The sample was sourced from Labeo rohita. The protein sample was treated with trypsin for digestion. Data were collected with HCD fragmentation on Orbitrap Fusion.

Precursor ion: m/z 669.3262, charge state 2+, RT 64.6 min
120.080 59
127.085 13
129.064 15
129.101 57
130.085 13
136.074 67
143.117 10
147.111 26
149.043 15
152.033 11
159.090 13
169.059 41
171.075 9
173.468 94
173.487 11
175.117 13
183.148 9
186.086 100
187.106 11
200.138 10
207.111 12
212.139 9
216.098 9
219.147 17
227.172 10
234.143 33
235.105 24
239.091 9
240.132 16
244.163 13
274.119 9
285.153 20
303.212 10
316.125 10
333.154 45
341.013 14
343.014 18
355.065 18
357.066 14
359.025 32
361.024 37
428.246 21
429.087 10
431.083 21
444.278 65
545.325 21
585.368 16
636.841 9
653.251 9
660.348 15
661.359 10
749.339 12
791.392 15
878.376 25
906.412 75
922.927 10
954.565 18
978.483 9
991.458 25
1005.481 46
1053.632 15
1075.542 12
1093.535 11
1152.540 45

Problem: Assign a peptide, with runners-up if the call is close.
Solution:
1) GQFVDMDTPLSK, probability 99%

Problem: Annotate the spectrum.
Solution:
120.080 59 imm F
127.085 13 unassigned
129.064 15 unassigned
129.101 57 y1-H2O
130.085 13 y1-NH3
136.074 67 unassigned
143.117 10 unassigned
147.111 26 y1
149.043 15 unassigned
152.033 11 unassigned
159.090 13 unassigned
169.059 41 b2-NH3
171.075 9 unassigned
173.468 94 unassigned
173.487 11 unassigned
175.117 13 unassigned
183.148 9 unassigned
186.086 100 b2
187.106 11 unassigned
200.138 10 unassigned
207.111 12 unassigned
212.139 9 unassigned
216.098 9 unassigned
219.147 17 unassigned
227.172 10 unassigned
234.143 33 y2
235.105 24 unassigned
239.091 9 unassigned
240.132 16 unassigned
244.163 13 unassigned
274.119 9 unassigned
285.153 20 unassigned
303.212 10 unassigned
316.125 10 b3-NH3
333.154 45 b3
341.013 14 unassigned
343.014 18 unassigned
355.065 18 unassigned
357.066 14 unassigned
359.025 32 unassigned
361.024 37 unassigned
428.246 21 unassigned
429.087 10 unassigned
431.083 21 unassigned
444.278 65 y4
545.325 21 y5
585.368 16 unassigned
636.841 9 unassigned
653.251 9 unassigned
660.348 15 y6
661.359 10 unassigned
749.339 12 unassigned
791.392 15 y7
878.376 25 unassigned
906.412 75 y8
922.927 10 unassigned
954.565 18 unassigned
978.483 9 unassigned
991.458 25 unassigned
1005.481 46 y9
1053.632 15 unassigned
1075.542 12 unassigned
1093.535 11 unassigned
1152.540 45 y10